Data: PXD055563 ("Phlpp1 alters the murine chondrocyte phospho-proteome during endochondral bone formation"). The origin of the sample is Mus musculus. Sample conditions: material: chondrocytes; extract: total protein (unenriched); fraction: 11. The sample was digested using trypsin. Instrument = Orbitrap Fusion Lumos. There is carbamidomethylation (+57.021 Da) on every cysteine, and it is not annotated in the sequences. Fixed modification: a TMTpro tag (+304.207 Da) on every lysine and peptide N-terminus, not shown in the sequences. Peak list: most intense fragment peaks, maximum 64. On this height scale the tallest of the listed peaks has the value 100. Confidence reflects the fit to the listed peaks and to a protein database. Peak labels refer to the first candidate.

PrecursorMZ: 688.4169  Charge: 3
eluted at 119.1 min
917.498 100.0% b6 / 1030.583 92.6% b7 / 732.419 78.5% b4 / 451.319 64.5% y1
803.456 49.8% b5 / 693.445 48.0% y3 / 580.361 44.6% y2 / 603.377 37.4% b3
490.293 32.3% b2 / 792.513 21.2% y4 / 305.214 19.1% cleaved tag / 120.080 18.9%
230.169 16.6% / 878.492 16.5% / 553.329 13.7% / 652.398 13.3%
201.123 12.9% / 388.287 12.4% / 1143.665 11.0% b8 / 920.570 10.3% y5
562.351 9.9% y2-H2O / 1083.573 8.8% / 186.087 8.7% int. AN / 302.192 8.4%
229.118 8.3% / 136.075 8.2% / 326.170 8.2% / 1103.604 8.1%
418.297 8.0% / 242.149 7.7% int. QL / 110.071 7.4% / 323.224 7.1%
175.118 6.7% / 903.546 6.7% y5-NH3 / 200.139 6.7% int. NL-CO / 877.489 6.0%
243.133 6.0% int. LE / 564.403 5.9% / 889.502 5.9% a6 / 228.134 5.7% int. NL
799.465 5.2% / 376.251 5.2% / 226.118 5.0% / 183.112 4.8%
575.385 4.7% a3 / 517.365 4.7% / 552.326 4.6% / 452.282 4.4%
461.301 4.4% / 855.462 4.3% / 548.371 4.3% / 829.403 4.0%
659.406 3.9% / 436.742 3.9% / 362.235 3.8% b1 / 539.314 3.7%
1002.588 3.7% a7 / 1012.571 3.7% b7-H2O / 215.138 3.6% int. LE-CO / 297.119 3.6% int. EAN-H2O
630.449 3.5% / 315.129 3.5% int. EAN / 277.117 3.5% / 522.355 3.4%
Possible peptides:
#1 GQLEANLLQVLEK, very strong, 99%
Modified residues: only the fixed ones | Formula: C80[13C]14H161N19[15N]4O27 | Mass error: +0.3 ppm | Matched intensity: 72% | Bonds covered: 12 of 12 | Source protein: Keratin, type II cytoskeletal 80 (Krt80, Q0VBK2) | Species: Mus musculus | Precursor neutral mass: 2062.229 Da